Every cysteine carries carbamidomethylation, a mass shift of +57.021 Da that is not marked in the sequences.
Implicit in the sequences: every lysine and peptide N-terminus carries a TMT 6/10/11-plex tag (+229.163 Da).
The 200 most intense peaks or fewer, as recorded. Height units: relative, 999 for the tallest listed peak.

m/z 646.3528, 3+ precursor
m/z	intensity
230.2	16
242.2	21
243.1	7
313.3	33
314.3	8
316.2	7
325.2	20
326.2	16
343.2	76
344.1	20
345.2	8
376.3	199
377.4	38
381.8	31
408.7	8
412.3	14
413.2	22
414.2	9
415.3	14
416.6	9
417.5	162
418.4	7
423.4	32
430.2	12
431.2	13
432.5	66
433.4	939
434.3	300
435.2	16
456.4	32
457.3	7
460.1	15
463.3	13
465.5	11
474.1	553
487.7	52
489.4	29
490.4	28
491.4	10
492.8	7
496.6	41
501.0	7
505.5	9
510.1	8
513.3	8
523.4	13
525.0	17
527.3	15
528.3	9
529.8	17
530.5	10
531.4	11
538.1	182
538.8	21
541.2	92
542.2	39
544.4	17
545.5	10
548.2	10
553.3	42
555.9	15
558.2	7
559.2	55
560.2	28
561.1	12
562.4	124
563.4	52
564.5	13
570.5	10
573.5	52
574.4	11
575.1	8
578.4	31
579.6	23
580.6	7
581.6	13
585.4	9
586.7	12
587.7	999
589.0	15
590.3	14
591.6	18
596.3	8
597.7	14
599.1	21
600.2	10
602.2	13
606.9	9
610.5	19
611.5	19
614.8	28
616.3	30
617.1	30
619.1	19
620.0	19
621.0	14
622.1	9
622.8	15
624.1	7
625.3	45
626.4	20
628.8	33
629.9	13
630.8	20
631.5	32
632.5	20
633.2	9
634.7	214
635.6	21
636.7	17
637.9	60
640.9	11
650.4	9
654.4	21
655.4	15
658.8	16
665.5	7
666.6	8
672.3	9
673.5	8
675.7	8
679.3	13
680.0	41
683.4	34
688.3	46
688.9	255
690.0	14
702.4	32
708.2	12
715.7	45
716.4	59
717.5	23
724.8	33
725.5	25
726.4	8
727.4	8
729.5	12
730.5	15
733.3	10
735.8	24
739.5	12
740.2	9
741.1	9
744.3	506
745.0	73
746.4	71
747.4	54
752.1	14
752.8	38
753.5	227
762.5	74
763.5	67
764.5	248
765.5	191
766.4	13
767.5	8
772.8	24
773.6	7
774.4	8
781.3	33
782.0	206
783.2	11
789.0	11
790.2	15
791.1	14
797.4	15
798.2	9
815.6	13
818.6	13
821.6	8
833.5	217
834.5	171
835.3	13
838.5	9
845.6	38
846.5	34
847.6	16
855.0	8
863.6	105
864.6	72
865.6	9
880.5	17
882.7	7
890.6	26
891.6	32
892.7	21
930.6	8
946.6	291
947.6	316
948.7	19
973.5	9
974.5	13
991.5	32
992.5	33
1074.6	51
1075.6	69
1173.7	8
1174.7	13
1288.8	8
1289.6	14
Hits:
- M[+15.9949]SNALAIQVDSEGK: very high, 99%
Modified residues: oxidation on M1
Precursor error: +1.3 ppm
Share of listed intensity explained: 45%
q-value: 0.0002
Organism: Homo sapiens
Peak identities: 376.3 y1, 417.5 b6++, 433.4 y2, 434.3 y2 13C, 474.1 b7++, 538.1 b8++, 562.4 y3, 563.4 y3 13C, 587.7 b9++, 746.4 y5-H2O, 762.5 b5, 764.5 y5, 833.5 b6, 863.6 y6, 864.6 y6 13C, 946.6 b7, 991.5 y7, 1074.6 b8

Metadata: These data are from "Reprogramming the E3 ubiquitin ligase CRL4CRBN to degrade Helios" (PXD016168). The sample was sourced from Homo sapiens. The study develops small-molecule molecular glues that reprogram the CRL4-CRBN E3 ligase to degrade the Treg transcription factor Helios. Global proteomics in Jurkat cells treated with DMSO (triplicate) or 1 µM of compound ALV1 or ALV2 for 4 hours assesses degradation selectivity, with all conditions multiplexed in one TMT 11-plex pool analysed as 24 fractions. Experimental condition: run type: fraction series; strain: Jurkat; material: cells; health: T-cell acute lymphoblastic leukemia cell line; time: 4 hours; tmt channels: vehicle (DMSO) x3, ALV1 1 µM, ALV2 1 µM; fraction: 24. Digestion: trypsin. The fragmentation method was CID, and the measurements were made on Orbitrap Fusion Lumos. MS2 resolution: low (0.5 m/z tolerance).